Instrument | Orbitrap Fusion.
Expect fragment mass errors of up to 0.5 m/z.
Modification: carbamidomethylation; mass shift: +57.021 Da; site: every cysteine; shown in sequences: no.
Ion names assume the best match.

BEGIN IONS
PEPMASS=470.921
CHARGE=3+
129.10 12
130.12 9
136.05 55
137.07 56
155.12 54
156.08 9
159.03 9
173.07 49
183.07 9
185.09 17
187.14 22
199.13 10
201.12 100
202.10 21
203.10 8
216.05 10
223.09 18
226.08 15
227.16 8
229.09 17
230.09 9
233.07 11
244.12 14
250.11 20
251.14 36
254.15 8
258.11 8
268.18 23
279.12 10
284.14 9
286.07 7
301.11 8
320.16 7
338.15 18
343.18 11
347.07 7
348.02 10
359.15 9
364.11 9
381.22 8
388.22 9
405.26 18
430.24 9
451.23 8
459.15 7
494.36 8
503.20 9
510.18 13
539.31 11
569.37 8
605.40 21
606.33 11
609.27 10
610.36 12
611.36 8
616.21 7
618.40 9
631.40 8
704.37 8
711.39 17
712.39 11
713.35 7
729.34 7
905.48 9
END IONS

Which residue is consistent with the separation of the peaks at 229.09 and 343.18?
The step is 114.09; asparagine (N) has residue mass 114.04 and matches it.

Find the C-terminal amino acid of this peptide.
K, that is, lysine.

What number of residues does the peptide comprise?
Number of residues: 12.

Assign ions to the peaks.
155.12 (y1), 268.18 (y2), 405.26 (y3), 605.40 (y5), 704.37 (y6), 905.48 (y8), 229.09 (b2), 343.18 (b3), 137.07 (y1-H2O), 251.14 (y2-NH3), 388.22 (y3-NH3), 201.12 (a2), 136.05 (immonium Y), 606.33 (y5 isotope)

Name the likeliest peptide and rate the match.
VENYSNVSIHLK(+8)
Match probability: 0.99
Other candidates: none found